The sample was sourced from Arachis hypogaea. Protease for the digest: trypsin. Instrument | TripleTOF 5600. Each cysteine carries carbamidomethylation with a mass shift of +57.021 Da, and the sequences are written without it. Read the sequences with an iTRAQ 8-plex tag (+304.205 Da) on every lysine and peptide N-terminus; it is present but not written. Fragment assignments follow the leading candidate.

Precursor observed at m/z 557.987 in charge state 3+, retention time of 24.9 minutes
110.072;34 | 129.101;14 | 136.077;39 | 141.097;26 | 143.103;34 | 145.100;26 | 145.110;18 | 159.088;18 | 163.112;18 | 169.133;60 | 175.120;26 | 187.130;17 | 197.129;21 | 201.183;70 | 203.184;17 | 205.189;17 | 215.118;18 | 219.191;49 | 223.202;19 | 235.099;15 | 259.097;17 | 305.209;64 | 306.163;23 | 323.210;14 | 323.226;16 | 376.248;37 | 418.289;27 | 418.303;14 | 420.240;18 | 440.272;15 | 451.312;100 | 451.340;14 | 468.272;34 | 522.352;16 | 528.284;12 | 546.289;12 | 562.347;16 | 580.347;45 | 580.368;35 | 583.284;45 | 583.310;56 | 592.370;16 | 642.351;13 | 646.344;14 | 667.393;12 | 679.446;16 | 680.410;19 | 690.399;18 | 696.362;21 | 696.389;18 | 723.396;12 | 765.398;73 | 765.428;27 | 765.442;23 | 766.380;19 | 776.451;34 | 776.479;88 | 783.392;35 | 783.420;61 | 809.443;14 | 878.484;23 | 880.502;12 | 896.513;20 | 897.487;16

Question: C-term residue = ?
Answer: Lysine (K)

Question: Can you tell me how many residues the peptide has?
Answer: 9 residues in total.

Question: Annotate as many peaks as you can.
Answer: 451.31: y1, 776.48: y4, 765.40: b4-H2O, 305.21: cleaved tag, 783.42: b4, 583.31: b2, 136.08: immonium Y, 580.37: y2, 468.27: b1, 878.48: b5-H2O, 896.51: b5, 696.39: b3, 562.35: y2-H2O, 679.45: y3, 440.27: a1

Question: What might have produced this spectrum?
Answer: YDLSIPVEK (high, 99%)

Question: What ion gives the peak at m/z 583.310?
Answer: m/z 583.310 = b2; the first 2 residues (YD), charge 1+.

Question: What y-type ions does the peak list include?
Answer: y1, y2, y3 and y4.

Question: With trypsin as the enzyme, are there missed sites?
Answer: It has none.